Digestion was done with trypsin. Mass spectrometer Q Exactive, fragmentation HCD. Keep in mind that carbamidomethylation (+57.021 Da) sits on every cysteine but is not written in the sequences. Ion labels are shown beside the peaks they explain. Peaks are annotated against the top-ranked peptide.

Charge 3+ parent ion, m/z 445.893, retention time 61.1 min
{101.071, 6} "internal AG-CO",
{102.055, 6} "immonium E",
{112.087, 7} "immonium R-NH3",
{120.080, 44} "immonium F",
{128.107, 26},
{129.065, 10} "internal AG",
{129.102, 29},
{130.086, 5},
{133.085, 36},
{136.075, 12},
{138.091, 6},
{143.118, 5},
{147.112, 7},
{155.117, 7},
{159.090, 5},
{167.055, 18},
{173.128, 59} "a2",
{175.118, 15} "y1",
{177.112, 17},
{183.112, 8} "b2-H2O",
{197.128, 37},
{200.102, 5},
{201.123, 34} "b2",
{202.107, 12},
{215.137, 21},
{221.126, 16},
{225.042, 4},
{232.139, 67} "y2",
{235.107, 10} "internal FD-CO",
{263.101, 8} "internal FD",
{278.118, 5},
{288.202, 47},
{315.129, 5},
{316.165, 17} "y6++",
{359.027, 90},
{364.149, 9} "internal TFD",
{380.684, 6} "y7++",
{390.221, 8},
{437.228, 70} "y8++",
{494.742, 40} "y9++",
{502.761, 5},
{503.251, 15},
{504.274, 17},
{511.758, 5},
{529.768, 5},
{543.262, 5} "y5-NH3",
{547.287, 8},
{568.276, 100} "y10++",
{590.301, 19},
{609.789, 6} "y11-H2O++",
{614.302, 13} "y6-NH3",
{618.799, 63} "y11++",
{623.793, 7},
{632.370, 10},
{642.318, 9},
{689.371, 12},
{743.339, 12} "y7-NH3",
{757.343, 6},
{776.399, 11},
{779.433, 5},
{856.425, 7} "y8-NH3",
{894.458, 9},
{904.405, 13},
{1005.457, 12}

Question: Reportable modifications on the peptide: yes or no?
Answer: No.

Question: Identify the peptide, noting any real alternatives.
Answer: VTFDIEAGRDGR
Est. probability: 99%
Another precursor seems to contribute: EIAQDFKTDLR (3+, m/z 445.90): y2 288.202, y4 504.274, y5 632.370, y6 779.433, y7 894.458